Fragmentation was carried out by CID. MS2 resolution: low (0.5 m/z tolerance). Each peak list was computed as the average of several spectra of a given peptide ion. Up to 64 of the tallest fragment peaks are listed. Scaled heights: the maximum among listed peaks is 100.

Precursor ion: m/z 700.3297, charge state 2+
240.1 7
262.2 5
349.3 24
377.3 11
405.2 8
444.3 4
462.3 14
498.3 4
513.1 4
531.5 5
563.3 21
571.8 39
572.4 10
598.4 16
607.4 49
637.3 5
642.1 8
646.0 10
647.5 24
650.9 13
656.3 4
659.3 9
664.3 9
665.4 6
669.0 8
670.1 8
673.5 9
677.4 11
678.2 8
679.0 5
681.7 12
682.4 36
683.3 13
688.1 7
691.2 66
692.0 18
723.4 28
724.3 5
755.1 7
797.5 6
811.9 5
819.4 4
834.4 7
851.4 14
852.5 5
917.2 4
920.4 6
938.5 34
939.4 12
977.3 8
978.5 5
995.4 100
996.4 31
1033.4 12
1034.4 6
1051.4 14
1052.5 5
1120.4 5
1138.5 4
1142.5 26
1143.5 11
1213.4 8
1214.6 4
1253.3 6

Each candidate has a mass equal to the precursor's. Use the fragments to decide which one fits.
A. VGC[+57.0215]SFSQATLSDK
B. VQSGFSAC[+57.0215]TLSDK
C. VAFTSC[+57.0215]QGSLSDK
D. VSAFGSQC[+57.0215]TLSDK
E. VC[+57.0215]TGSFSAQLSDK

Option D: VSAFGSQC[+57.0215]TLSDK.

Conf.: secure, 99%
Fragment annotation: 262.2 [y2], 349.3 [y3], 563.3 [y5], 723.4 [y6], 851.4 [y7], 938.5 [y8], 995.4 [y9], 498.3 [y9++], 1142.5 [y10], 571.8 [y10++], 607.4 [y11++], 650.9 [y12++], 405.2 [b4], 677.4 [b7], 1051.4 [b10], 1138.5 [b11], 834.4 [y7-NH3], 598.4 [y11-H2O++], 240.1 [b3-H2O], 659.3 [b7-H2O], 819.4 [b8-H2O], 377.3 [a4], 462.3 [b5 or y4], 691.2 [prec-H2O++], 724.3 [y6 13C], 852.5 [y7 13C], 939.4 [y8 13C], 996.4 [y9 13C], 1052.5 [b10 13C], 1143.5 [y10 13C]